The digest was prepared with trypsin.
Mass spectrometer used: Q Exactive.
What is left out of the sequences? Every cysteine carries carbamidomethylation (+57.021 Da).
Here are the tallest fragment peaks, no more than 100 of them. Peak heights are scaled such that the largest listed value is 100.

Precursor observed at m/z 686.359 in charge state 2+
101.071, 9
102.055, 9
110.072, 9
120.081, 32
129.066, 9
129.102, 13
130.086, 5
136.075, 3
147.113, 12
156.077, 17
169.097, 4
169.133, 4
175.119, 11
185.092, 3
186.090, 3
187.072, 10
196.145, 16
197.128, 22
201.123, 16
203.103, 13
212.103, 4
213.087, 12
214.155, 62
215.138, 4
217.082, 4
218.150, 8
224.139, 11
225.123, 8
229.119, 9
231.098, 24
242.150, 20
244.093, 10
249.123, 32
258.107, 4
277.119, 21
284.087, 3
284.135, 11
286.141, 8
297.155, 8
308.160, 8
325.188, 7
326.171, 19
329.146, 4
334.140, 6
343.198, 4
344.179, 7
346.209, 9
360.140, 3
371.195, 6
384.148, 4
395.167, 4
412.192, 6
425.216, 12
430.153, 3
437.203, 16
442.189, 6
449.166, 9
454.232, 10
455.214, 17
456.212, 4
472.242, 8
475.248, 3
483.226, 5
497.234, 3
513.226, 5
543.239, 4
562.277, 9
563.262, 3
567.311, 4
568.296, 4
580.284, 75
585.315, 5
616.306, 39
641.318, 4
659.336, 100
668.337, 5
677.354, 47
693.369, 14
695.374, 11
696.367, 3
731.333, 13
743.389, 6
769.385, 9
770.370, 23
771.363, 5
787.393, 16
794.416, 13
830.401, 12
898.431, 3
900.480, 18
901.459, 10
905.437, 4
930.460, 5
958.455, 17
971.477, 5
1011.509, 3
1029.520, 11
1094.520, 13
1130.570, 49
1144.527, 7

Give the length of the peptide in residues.
It contains 13 residues.

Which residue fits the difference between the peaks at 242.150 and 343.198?
Here the gap is 101.048, a match for threonine (T) with its residue mass of 101.048.

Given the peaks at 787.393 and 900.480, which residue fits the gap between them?
The gap comes to 113.087. The residue that fits is leucine or isoleucine (L/I), residue mass 113.084.

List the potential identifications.
QITELQPSEGAAK, probability 99%

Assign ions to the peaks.
147.113 [y1] | 218.150 [y2] | 346.209 [y4] | 475.248 [y5] | 562.277 [y6] | 659.336 [y7] | 787.393 [y8] | 900.480 [y9] | 1029.520 [y10] | 1130.570 [y11] | 242.150 [b2] | 343.198 [b3] | 472.242 [b4] | 129.102 [y1-H2O] | 130.086 [y1-NH3] | 201.123 [y2-NH3] | 769.385 [y8-H2O] | 770.370 [y8-NH3] | 1011.509 [y10-H2O] | 224.139 [b2-H2O] | 225.123 [b2-NH3] | 325.188 [b3-H2O] | 326.171 [b3-NH3] | 454.232 [b4-H2O] | 455.214 [b4-NH3] | 567.311 [b5-H2O] | 568.296 [b5-NH3] | 695.374 [b6-H2O] | 101.071 [a1] | 214.155 [a2] | 677.354 [p-H2O++] | 129.066 [GA internal] | 185.092 [PS internal] | 187.072 [EG internal] | 197.128 [IT-H2O internal] | 203.103 [TE-CO internal] | 213.087 [TE-H2O internal] | 215.138 [IT internal] | 217.082 [SE internal] | 231.098 [TE internal] | 258.107 [EGA internal] | 329.146 [EGAA internal] | 344.179 [ITE internal] | 371.195 [ELQ internal] | 102.055 [immonium E]

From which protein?
Cell envelope integrity EipB family protein (F7D13_12000, A0ABX6EJB7, Methylocystis rosea), residues 73 to 85; the same sequence is also encoded elsewhere (other genes: 1).

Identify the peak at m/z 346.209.
m/z 346.209 represents y4, namely the last 4 residues (GAAK), charge 1+.